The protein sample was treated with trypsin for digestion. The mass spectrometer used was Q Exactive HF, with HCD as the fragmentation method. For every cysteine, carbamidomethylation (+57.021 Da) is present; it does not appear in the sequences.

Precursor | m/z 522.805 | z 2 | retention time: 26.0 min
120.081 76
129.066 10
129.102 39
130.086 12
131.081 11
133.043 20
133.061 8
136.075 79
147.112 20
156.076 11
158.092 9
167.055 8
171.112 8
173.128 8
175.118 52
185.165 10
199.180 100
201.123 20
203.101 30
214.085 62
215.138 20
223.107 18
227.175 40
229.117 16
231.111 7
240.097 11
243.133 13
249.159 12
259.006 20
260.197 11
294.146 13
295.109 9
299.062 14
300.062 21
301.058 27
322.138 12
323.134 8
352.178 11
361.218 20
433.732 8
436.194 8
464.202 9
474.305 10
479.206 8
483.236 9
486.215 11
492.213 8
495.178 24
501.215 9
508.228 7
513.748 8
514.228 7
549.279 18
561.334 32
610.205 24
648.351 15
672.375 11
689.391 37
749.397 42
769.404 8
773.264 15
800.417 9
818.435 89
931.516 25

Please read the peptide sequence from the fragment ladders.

For the precursor at m/z 522.805 in charge state 2+, the neutral mass is 1043.595 Da.

The y ladder begins at 19.018 (water plus a proton) and is read from the C-terminus:
y1 175.118: +156.100 = R
y3 361.218: +186.100 = a mass that would fit S + V
y4 474.305: +113.087 = L/I
y5 561.334: +87.029 = S
y6 689.391: +128.057 = Q
y7 818.435: +129.044 = E
y8 931.516: +113.081 = L/I
Gap from the last y ion to MH+: 113.09 = L/I

The steps fix LLEQSL<gap 186.100>R, where a mass stands for residues that they leave open. Mass does not tell L from I, so L stands for either.

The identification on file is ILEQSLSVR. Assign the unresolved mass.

SV accounts for the 186.100 gap (calc. 186.100).
Its calculated mass is 1043.598 Da, and the precursor gives 1043.595.

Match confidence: secure
Fragment assignments: 158.092 (y1-NH3) | 175.118 (y1) | 199.180 (a2) | 227.175 (b2) | 361.218 (y3) | 474.305 (y4) | 561.334 (y5) | 689.391 (y6) | 800.417 (y7-H2O) | 818.435 (y7) | 931.516 (y8)